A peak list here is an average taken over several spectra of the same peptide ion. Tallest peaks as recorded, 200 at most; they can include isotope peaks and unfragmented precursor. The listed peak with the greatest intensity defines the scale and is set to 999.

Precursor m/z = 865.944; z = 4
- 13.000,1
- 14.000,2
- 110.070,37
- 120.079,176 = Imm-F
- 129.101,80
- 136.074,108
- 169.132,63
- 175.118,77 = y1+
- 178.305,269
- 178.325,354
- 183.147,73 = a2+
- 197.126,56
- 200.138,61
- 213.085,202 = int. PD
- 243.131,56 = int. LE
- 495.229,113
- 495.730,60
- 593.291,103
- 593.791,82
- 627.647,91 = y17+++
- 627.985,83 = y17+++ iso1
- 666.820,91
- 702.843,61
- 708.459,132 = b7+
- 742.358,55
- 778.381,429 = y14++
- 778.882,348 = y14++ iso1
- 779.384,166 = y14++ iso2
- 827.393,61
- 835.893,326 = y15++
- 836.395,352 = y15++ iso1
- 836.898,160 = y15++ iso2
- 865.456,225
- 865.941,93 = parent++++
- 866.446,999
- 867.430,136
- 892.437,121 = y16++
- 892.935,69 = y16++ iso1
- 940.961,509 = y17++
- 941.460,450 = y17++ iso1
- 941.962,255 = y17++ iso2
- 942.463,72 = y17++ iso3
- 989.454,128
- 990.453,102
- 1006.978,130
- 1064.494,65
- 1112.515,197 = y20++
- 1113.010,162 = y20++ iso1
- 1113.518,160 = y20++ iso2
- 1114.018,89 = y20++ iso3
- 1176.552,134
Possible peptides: {"LPLASLLLETDAPDMPLN(+0.98)GFQGQPNRPEQAAR": 0.60}

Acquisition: Origin (species): Escherichia coli. Fragmentation used: HCD.